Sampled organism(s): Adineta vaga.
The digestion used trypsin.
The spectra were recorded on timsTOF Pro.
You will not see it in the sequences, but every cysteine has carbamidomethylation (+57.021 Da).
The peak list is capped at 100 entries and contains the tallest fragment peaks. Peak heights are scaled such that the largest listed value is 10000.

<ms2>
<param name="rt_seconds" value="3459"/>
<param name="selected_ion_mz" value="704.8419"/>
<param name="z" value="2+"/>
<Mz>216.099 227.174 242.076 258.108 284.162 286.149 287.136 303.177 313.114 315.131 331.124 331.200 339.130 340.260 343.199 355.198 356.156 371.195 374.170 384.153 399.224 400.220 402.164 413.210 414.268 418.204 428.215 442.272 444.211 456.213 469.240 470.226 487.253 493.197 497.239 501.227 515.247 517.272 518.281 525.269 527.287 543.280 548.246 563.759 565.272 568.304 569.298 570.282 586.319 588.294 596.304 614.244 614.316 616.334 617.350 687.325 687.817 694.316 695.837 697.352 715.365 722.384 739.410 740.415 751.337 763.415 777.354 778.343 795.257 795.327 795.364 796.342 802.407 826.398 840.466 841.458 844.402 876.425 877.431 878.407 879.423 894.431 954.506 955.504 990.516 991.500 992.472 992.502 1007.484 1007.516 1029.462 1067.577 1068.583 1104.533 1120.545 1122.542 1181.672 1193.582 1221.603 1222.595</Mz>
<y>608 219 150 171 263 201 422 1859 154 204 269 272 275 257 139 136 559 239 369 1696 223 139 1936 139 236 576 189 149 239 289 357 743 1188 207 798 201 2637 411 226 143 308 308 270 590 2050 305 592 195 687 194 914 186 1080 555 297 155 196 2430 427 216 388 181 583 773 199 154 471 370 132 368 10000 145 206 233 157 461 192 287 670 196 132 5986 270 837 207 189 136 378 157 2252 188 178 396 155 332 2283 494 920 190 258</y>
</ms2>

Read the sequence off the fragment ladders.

Precursor (2+) at m/z 704.8419: neutral mass 1407.669 Da.

Start at 19.018 (water plus a proton) and follow the y series from the C-terminus:
y2 303.177: +284.159 = a gap that fits Q + R (order open)
y3 418.204: +115.027 = D
y4 565.272: +147.068 = F
y5 694.316: +129.044 = E
y6 795.364: +101.048 = T
y7 894.431: +99.067 = V
y8 1007.516: +113.085 = L/I
y9 1122.542: +115.026 = D
y10 1193.582: +71.040 = A
MH+ exceeds the last y ion by 215.09, corresponding to a gap that fits N + T, or Q + S (order open)

The b ladder begins at 1.007 (a proton) and is read from the N-terminus:
b? 216.099: +215.092 = a gap that fits N + T, or Q + S (order open)
b? 287.136: +71.037 = A
b? 402.164: +115.028 = D
b? 515.247: +113.083 = L/I
b? 614.316: +99.069 = V
b? 715.365: +101.049 = T
b? 844.402: +129.037 = E

From these steps alone: [215.092 Da]ADLVTEFD[284.159 Da]. L stands for leucine or isoleucine, which have the same mass.

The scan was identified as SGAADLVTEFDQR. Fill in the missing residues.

215.092 = SGA (calculated 215.091)
284.159 = QR (calculated 284.160)
Whole peptide: calculated 1407.663 Da, measured 1407.669.

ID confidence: secure, 99%
Fragment annotation: 216.099 b3+, 258.108 internal AAD, 286.149 y2-NH3+, 287.136 b4+, 303.177 y2+, 315.131 internal GAAD, 371.195 internal AADL, 374.170 a5+, 384.153 b5-H2O+, 399.224 internal ADLV, 402.164 b5+, 418.204 y3+, 487.253 a6+, 493.197 internal TEFD, 497.239 b6-H2O+, 515.247 b6+, 548.246 y4-NH3+, 565.272 y4+, 586.319 a7+, 588.294 y10-H2O++, 596.304 b7-H2O+, 614.316 b7+, 694.316 y5+, 695.837 p-H2O++, 697.352 b8-H2O+, 715.365 b8+, 777.354 y6-H2O+, 778.343 y6-NH3+, 795.364 y6+, 826.398 b9-H2O+, 844.402 b9+, 876.425 y7-H2O+, 894.431 y7+, 1007.516 y8+, 1104.533 y9-H2O+, 1122.542 y9+, 1193.582 y10+
Further peaks fit a co-eluting peptide: WTENNFVWSPK, charge 2, m/z 704.34; its peaks: 331.200 y3+, 763.415 y6+, 991.500 y8+, 1120.545 y9+